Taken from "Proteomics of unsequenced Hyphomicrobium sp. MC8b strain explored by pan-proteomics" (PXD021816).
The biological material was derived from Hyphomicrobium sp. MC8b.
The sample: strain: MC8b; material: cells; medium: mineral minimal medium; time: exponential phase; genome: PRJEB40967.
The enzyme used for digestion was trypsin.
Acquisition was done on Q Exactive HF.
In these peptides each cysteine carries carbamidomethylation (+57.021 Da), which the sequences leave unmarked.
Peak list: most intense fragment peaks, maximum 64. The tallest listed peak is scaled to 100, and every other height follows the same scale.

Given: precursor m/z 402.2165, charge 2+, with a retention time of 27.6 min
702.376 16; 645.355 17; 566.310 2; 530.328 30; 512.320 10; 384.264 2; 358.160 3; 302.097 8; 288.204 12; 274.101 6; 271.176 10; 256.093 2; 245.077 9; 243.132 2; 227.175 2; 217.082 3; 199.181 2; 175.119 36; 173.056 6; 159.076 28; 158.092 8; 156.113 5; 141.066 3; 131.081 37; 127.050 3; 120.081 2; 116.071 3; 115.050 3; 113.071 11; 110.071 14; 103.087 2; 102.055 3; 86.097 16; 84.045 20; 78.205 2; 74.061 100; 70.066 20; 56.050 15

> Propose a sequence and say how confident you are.
TGDELLR
P(correct): 0.99

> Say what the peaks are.
74.061 = a1; 84.045 = imm E-H2O; 86.097 = imm L/I; 102.055 = imm E; 131.081 = a2; 141.066 = b2-H2O; 158.092 = y1-NH3; 159.076 = b2; 173.056 = internal-GD; 175.119 = y1; 199.181 = internal-LL-CO; 217.082 = internal-DE-CO; 227.175 = internal-LL; 243.132 = internal-EL; 245.077 = internal-DE; 256.093 = b3-H2O; 271.176 = y2-NH3; 274.101 = b3; 288.204 = y2; 302.097 = internal-GDE; 358.160 = internal-DEL; 384.264 = y3-NH3; 512.320 = y4-H2O; 530.328 = y4; 645.355 = y5; 702.376 = y6

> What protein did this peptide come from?
PAS/PAC sensor-containing diguanylate cyclase/phosphodiesterase (HYPDE_25983, N0B0A6, Hyphomicrobium denitrificans), residues 482 to 488; number of other genes with the same peptide: 1.

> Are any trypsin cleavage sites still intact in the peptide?
None were missed.

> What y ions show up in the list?
y1, y2, y4, y5 and y6.

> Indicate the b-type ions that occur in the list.
b2 and b3.